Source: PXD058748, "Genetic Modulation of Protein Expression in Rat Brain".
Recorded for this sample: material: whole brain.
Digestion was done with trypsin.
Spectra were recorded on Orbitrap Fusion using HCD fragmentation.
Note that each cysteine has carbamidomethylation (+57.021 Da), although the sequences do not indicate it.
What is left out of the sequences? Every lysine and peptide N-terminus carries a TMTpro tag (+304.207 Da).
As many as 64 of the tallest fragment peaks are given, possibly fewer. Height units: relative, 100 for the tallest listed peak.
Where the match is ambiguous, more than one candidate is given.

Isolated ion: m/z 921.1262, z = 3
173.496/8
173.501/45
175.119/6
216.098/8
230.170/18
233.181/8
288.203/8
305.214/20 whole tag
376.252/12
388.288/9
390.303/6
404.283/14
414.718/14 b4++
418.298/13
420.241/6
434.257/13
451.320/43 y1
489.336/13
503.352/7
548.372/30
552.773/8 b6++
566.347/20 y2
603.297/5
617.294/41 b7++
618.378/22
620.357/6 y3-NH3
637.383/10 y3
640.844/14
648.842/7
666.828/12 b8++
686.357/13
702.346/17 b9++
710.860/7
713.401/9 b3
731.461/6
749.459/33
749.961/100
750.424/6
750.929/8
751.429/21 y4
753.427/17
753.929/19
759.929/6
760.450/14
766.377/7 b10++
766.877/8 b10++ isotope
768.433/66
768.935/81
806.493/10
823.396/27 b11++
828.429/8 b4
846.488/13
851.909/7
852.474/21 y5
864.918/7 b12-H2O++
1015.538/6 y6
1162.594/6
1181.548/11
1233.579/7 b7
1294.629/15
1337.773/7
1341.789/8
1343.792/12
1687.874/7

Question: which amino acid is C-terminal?
Residue: lysine (K).

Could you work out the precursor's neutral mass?
The m/z less the proton mass (1.00728), all multiplied by 3, is 2760.357 Da.

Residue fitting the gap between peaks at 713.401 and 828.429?
Observed difference: 115.028. Matching residue: aspartate (D). Residue mass: 115.027.

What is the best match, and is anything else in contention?
RHDDFEEVAQNTYTNADK
Certainty: 99%